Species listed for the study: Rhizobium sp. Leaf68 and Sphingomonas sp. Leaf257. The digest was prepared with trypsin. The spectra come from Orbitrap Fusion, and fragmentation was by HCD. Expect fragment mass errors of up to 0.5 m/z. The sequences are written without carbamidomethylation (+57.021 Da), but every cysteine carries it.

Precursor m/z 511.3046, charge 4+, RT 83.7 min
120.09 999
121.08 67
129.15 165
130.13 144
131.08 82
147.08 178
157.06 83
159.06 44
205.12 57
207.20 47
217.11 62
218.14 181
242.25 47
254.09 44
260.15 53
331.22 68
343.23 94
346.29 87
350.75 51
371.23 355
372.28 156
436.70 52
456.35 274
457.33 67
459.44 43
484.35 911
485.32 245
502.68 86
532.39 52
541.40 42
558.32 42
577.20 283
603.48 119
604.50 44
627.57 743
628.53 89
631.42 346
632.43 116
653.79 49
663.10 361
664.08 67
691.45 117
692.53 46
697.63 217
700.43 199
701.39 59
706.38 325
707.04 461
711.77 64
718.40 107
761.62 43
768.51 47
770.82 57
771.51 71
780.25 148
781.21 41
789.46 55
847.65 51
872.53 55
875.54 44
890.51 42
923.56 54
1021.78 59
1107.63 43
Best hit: RTLLFSATMPRPIVQLAK (confidence 99%)
PTMs: none | Calculated monoisotopic mass: 2041.1870 Da | Measured neutral mass: 2041.189 Da | Order not fixed by the main ion series: R1-L3, P10-R11, P12-I13, V14-Q15
Labelled peaks: [(120.09, "immonium F"), (484.35, "b4"), (627.57, "y11²⁺"), (663.10, "y12²⁺"), (371.23, "b3"), (631.42, "b5"), (706.38, "y13²⁺"), (577.20, "y10²⁺"), (456.35, "a4"), (485.32, "b4+i"), (697.63, "y13-H2O²⁺"), (700.43, "b6-H2O"), (218.14, "y2"), (147.08, "y1"), (129.15, "a1"), (780.25, "y14²⁺"), (632.43, "b5+i"), (718.40, "b6"), (343.23, "a3"), (331.22, "y3"), (1021.78, "y9"), (872.53, "b8-H2O"), (789.46, "b7"), (768.51, "y7"), (558.32, "y5"), (541.40, "y5-NH3"), (890.51, "b8")]